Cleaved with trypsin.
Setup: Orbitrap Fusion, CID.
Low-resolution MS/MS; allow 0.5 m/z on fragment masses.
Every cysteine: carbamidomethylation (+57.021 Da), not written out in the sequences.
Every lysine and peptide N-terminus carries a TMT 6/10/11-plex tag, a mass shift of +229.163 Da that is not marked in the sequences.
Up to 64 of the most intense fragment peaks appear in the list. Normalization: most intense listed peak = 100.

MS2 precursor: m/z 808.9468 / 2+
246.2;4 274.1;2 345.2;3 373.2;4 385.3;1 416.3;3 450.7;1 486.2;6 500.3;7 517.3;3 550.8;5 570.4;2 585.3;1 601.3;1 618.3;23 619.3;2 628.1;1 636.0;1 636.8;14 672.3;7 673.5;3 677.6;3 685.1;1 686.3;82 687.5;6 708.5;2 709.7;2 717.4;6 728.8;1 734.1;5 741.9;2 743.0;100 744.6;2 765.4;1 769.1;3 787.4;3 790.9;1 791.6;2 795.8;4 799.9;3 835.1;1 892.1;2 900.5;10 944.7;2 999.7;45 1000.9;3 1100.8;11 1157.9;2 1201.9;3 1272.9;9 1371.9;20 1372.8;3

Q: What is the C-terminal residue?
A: Asparagine, symbol N.

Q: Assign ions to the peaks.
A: {"246.2": "y2", "345.2": "y3", "517.3": "y5", "618.3": "y6", "717.4": "y7", "1201.9": "y12", "416.3": "b1", "787.4": "b5", "900.5": "b6", "999.7": "b7", "1100.8": "b8", "1272.9": "b10", "1371.9": "b11", "500.3": "y5-17", "619.3": "y6 isotope", "1372.8": "b11 isotope"}

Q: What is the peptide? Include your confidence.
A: WSGLNLVTGDVIN (prob. 0.99)

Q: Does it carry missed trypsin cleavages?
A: Missed sites: 0.

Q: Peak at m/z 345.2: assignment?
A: m/z 345.2 is identified as y3, representing the last 3 residues (VIN), charge 1+.

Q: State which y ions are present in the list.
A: y2, y3, y5, y6, y7 and y12.

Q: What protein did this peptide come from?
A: T-complex protein 1 subunit alpha (PAPYR_5916, A0ABQ8UGI0), residues 874 to 886.